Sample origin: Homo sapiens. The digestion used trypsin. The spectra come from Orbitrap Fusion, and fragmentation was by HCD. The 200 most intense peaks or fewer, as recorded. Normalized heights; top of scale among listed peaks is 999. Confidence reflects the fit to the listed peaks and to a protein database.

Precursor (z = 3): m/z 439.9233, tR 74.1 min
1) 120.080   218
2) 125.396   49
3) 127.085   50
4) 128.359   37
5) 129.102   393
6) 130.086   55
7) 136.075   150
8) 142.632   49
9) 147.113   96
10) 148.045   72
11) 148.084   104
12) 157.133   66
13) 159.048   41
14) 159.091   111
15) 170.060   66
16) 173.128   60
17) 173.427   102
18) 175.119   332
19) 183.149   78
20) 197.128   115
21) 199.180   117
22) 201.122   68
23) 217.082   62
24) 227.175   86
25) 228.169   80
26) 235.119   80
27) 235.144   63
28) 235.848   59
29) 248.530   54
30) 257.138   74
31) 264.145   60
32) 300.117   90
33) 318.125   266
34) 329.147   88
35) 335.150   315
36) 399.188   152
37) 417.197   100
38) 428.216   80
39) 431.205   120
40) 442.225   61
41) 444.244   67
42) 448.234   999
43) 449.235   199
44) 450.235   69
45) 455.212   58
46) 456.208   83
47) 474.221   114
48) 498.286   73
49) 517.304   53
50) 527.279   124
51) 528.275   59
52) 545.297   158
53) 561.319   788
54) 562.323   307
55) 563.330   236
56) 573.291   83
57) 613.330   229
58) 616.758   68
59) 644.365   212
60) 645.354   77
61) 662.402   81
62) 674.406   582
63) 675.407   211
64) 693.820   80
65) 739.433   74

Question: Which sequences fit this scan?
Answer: VKTDTVLILC(cam)R, probability 99%

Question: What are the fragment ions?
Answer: internal TV-28 173.128 | y1 175.119 | internal LI-28 199.180 | internal TV 201.122 | internal TD 217.082 | internal LI 227.175 | b2 228.169 | b5-18^2 264.145 | y2-17 318.125 | y2 335.150 | internal TDTV 417.197 | y3-17 431.205 | b4 444.244 | y3 448.234 | y3 13C 449.235 | y3 13C2 450.235 | b5-18 527.279 | b5-17 528.275 | b5 545.297 | y4 561.319 | y4 13C 562.323 | y4 13C2 563.330 | b6 644.365 | y5 674.406 | y5 13C 675.407 | b7-18 739.433

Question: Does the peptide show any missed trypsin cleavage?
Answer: 1 skipped, after K2.

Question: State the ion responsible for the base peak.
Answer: At m/z 448.234 the ion is y3, which denotes the last 3 residues (LCR), charge 1+.